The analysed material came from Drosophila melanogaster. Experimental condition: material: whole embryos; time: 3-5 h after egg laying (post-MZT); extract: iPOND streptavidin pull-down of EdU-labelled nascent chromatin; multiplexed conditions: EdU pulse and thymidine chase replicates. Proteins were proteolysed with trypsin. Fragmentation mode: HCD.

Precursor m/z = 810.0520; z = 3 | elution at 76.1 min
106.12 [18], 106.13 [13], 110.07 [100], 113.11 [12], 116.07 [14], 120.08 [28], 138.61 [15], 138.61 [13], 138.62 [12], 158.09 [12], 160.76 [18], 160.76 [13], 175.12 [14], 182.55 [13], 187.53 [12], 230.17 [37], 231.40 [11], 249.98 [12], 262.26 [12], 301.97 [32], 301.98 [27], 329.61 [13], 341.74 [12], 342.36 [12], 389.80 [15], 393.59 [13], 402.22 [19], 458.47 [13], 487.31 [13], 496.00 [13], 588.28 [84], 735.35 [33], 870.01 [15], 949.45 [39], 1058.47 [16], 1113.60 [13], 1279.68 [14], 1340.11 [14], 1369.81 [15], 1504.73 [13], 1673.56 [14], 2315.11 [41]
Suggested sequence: [TMT6plex]-GDADFVDAIHTSAYGMGTSQR 0.90
Modified residues: a TMT 6/10/11-plex tag on the N-terminus
Elemental formula: C100[13C]4H159N28[15N]O36S
Calculated monoisotopic mass: 2427.1328 Da
Mass error: +0.6 ppm
Share of listed intensity explained: 42%
Backbone bonds with an ion: 5 of 20
Stretches of unproven order: G1-D2, A3-D4, V6-D7, A8-Q20
Peak identities: 110.07: imm(H), 120.08: imm(F), 158.09: y1-NH3, 175.12: y1, 230.17: cleaved tag, 402.22: b2, 588.28: b4, 735.35: b5, 949.45: b7